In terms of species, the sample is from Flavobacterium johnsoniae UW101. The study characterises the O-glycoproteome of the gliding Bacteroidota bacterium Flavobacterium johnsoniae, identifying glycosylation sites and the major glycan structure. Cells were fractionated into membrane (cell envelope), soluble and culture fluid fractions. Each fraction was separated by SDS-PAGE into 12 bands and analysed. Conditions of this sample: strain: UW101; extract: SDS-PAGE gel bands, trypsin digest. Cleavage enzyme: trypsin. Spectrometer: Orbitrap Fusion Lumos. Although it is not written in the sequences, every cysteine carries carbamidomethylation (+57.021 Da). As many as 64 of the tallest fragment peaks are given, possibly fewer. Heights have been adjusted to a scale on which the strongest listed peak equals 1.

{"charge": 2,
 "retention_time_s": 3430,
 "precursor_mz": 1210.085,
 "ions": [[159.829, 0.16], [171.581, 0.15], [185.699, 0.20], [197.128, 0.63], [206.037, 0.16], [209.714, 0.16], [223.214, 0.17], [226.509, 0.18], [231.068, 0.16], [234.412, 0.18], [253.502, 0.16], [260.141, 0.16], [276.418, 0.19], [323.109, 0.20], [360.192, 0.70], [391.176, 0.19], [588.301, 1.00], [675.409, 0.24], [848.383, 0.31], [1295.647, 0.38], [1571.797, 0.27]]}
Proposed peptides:
#1 [+26.0157]-IGYIDMEYILENVSDYKEAK, 0.40
Assignments:
197.13 → b2
360.19 → b3
588.30 → b5
848.38 → b7
1295.65 → y11
1571.80 → y13